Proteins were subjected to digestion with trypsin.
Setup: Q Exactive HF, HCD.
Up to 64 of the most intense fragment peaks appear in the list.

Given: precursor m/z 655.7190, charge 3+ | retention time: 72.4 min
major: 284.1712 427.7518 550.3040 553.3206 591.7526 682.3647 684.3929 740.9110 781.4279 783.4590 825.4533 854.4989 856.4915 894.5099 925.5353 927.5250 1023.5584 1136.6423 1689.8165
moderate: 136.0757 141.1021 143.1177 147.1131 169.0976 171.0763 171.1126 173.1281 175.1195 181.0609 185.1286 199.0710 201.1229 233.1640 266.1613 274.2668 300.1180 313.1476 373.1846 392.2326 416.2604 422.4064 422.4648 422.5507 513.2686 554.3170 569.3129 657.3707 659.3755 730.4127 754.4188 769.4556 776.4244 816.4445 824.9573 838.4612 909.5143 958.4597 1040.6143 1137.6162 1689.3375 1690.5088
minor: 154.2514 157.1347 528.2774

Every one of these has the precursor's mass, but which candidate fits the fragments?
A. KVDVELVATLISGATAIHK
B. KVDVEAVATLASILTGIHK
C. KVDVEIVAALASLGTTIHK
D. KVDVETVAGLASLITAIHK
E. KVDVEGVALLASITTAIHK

C; KVDVEIVAALASLGTTIHK.

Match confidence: 0.99
Matched peaks: 147.1131: y1 +K | 284.1712: y2 +H | 769.4556: y7 | 856.4915: y8 +S | 927.5250: y9 +A | 1040.6143: y10 +L | 684.3929: b6 | 783.4590: b7 +V | 392.2326: b7++ | 854.4989: b8 +A | 427.7518: b8++ | 925.5353: b9 +A | 266.1613: y2-H2O | 909.5143: y9-H2O
Probable second peptide in the scan: ESTPAGSSLIELVEHGIAR (3+), giving 175.1195: y1 | 416.2604: y4 | 553.3206: y5 | 682.3647: y6 | 781.4279: y7 | 894.5099: y8 | 1023.5584: y9 | 1136.6423: y10